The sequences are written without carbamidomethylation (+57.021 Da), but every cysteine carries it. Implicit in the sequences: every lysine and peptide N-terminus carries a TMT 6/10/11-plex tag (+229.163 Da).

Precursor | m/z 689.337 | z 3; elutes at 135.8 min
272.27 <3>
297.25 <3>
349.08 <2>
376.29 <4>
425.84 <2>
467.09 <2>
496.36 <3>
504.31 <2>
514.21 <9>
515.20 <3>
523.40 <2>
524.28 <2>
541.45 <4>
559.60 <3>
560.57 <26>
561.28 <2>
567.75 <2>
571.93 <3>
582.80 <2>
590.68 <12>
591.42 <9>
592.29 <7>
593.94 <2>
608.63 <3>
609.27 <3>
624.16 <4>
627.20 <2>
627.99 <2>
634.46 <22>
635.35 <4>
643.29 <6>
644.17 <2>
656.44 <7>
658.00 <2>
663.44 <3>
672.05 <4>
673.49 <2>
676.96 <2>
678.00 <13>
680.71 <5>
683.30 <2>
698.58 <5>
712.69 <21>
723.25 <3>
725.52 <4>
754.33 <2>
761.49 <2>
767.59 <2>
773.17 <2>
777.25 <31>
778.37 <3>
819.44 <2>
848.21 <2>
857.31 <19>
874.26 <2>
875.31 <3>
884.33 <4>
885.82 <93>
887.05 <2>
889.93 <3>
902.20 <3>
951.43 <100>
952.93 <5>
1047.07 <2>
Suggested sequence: EPEIYAIHAGLECGMF, secure
PTMs: only the fixed ones | Formula: C90[13C]4H141N20[15N]O27S2 | Monoisotopic mass: 2064.9852 Da | Intensity explained: 58% | Cleavages seen: 7 of 15 | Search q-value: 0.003 | Taxon: Paratrimastix pyriformis | Measured neutral mass: 2064.989 Da | Residues the ladder does not order: E1-I4, Y5-H8, A9-L11
Marked peaks:
- y2+, 297.25
- y4+, 514.21
- y5+, 643.29
- y8+, 884.33
- b4+, 698.58
- b11++, 712.69
- b12++, 777.25
- b13++, 857.31
- b14++, 885.82
- b15++, 951.43
- y4+ iso1, 515.20
- y5+ iso1, 644.17

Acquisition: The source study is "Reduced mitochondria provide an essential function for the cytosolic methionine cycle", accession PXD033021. Species: Paratrimastix pyriformis. Sample conditions: material: cells; tmt channels: differential centrifugation subcellular fractions (LOPIT). The proteins underwent trypsin digestion. The instrument was Orbitrap Fusion, and the fragmentation method was CID. Fragment tolerance: 0.5 m/z.